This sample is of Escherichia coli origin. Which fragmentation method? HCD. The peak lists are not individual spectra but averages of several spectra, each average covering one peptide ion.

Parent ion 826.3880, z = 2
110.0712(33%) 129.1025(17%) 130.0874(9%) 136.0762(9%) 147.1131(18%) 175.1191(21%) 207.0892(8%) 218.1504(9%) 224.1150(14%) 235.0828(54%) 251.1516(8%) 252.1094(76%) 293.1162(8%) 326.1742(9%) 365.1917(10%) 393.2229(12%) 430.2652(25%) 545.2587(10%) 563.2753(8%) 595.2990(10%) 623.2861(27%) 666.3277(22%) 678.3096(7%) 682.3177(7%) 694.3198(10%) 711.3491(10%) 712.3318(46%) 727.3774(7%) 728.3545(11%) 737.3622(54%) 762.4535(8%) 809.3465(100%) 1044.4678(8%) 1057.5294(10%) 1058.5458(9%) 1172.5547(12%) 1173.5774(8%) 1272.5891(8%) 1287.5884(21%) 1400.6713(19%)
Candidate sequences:
  NHLDDYVIGQEQAK, carrying a sodium ion in place of a proton (+21.982 Da) at an undetermined site, 99%
From protein: ATP-dependent Clp protease ATP-binding subunit ClpX (clpX, P0A6H1) | Organism: Escherichia coli
Labelled peaks:
m/z 110.0712: imm H
m/z 129.1025: y1-H2O
m/z 130.0874: y1-NH3
m/z 136.0762: imm Y
m/z 147.1131: y1
m/z 218.1504: y2
m/z 224.1150: a2
m/z 235.0828: b2-NH3
m/z 252.1094: b2
m/z 365.1917: b3
m/z 682.3177: y6
m/z 1057.5294: y9
m/z 1058.5458: y9+i
m/z 1172.5547: y10
m/z 1173.5774: y10+i
m/z 1287.5884: y11
m/z 1400.6713: y12